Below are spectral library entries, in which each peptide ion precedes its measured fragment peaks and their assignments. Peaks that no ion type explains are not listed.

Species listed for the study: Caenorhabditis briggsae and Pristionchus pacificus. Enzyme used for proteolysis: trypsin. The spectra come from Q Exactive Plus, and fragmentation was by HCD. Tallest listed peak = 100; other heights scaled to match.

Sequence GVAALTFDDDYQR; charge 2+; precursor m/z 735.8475
120.081 12 immonium F
129.103 29 a2
136.076 15 immonium Y
157.097 31 b2
157.133 6 int(AL-CO)
171.113 3 int(VA)
175.119 11 y1
185.128 4 int(AL)
187.144 8 int(LT-CO)
197.129 5 int(LT-H2O)
215.139 7 int(LT)
228.134 71 b3
256.166 5 int(AAL)
271.177 17 a4
299.172 46 b4
303.177 4 y2
357.213 5 int(AALT)
384.261 17 a5
412.259 10 b5
466.244 11 y3
495.293 5 b6-H2O
513.304 7 b6
581.267 7 y4
613.273 5 y10-H2O(2+)
648.799 9 y11-H2O(2+)
696.293 12 y5
726.844 6 precursor-H2O(2+)
811.322 32 y6
958.392 51 y7
1059.439 100 y8
1154.517 5 y9-H2O
1172.521 37 y9
1243.556 11 y10
1314.586 8 y11
Assignment confidence: firm

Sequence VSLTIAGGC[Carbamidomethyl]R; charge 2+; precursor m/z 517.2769
72.082 73 immonium V
86.097 100 immonium L/I
159.112 8 a2
175.119 11 y1
187.108 15 b2
282.181 11 b3-H2O
383.229 10 b4-H2O
401.238 5 b4
449.191 21 y4
520.229 41 y5
633.313 23 y6
734.360 23 y7
847.442 6 y8
934.478 8 y9
Assignment confidence: firm

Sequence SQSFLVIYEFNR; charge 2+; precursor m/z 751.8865
120.081 65 immonium F
136.076 57 immonium Y
175.119 19 y1
199.071 13 b2-NH3
207.112 9 int(SF-CO)
213.160 11 int(LV)
216.098 85 b2
235.107 18 int(SF)
261.160 10 int(FL)
285.120 33 b3-H2O
289.161 8 y2
303.130 29 b3
348.192 20 int(SFL)
432.188 24 b4-H2O
436.232 15 y3
545.268 12 b5-H2O
565.270 20 y4
728.337 60 y5
841.421 100 y6
940.490 91 y7
1053.571 56 y8
1287.679 63 y10
Assignment confidence: firm

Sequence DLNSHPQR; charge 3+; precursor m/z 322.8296
70.066 16 immonium P
84.045 3 immonium Q-NH3
86.097 46 immonium L/I
87.056 5 immonium N
88.040 22 a1
110.072 30 immonium H
112.087 4 immonium R-NH3
175.119 16 y1
200.619 17 y3(2+)
201.124 100 a2
225.099 8 int(SH)
229.118 7 b2
269.148 20 y4(2+)
303.178 4 y2
312.664 12 y5(2+)
321.131 5 int(NSH-H2O)
339.141 4 int(NSH)
360.682 4 y6-H2O(2+)
361.173 24 y6-NH3(2+)
369.686 34 y6(2+)
400.230 50 y3
537.288 6 y4
Assignment confidence: firm

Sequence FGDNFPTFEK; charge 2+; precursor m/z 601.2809
84.045 3 immonium E-H2O
84.081 5 immonium K-NH3
102.055 2 immonium E
120.081 100 immonium F
129.103 8 y1-H2O
130.087 8 y1-NH3
147.113 13 y1
173.056 3 int(GD)
177.102 9 a2
199.108 2 int(PT)
205.097 13 b2
230.077 3 int(DN)
258.145 3 y2-H2O
276.156 4 y2
287.099 2 int(GDN)
320.124 7 b3
406.173 3 a4
417.140 5 b4-NH3
423.224 6 y3
434.167 4 b4
475.218 4 int(PTFE)
524.272 4 y4
553.242 3 a5
581.235 3 b5
592.772 2 precursor-NH3(2+)
603.313 3 y5-H2O
621.324 38 y5
768.396 8 y6
882.437 5 y7
997.462 7 y8
1037.464 3 y9-NH3
1054.485 16 y9
Assignment confidence: firm

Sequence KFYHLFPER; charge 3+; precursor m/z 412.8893
86.097 99 immonium L/I
101.108 3 a1
110.072 28 immonium H
120.081 70 immonium F
136.076 10 immonium Y
175.119 30 y1
201.108 11 y3(2+)
233.165 11 int(LF-CO)
251.150 6 int(HL)
261.160 3 int(LF)
273.136 3 int(YH-CO)
280.137 10 b4-NH3(2+)
288.650 12 b4(2+)
301.129 8 int(YH)
304.160 5 y2
336.679 9 b5-NH3(2+)
345.192 8 b5(2+)
383.204 3 y3-H2O
384.189 6 y3-NH3
399.717 29 y6(2+)
401.215 100 y3
407.213 21 precursor-NH3(3+)
410.215 3 b6-NH3(2+)
418.726 4 b6(2+)
422.208 4 b3-NH3
448.198 11 int(FYH)
481.248 8 y7(2+)
548.284 51 y4
554.783 17 y8(2+)
559.266 19 b4-NH3
576.293 27 b4
661.367 23 y5
672.351 6 b5-NH3
689.378 7 b5
798.426 6 y6
Assignment confidence: firm